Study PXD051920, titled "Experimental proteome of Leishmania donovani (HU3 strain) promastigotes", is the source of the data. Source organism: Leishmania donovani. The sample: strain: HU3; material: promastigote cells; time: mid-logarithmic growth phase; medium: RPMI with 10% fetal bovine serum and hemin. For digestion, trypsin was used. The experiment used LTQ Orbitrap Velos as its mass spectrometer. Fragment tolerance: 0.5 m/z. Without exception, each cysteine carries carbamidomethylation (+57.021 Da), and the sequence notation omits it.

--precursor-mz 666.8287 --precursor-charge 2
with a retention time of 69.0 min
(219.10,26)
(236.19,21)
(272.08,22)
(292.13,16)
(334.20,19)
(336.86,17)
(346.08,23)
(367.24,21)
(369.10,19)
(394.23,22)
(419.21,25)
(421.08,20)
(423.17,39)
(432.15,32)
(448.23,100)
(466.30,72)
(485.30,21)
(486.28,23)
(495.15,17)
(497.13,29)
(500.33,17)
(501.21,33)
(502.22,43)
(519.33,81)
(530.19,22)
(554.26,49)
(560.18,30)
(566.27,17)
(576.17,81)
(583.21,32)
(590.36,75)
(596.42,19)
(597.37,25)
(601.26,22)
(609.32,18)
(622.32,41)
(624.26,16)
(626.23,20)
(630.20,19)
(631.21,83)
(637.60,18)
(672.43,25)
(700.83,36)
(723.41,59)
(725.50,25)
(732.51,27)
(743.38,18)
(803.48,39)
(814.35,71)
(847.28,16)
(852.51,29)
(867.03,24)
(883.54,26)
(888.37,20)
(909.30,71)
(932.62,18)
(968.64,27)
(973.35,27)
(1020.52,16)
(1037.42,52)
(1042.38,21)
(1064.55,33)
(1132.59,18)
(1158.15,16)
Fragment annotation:
y(4)	448.23
y(5) +A	519.33
y(6) +A	590.36
y(8) +AA	732.51
y(9) +A	803.48
y(10) +E	932.62
y(12) +EA	1132.59
b(5)	530.19
b(6) +A	601.26
b(7) +A	672.43
b(8) +A	743.38
b(9) +A	814.35
b(6)-H2O	583.21
y(11)++ or a(5)	502.22
Proposed peptide: EAEAEAAAAASSVR
How sure: secure, 99%
Mods: none | Molecular formula: C53H89N17O23 | Error: +8.3 ppm | Backbone bonds with an ion: 8 of 13 | Measured neutral mass: 1331.643 Da | Order taken from the database: E1-A2, E3-A4, S11-R14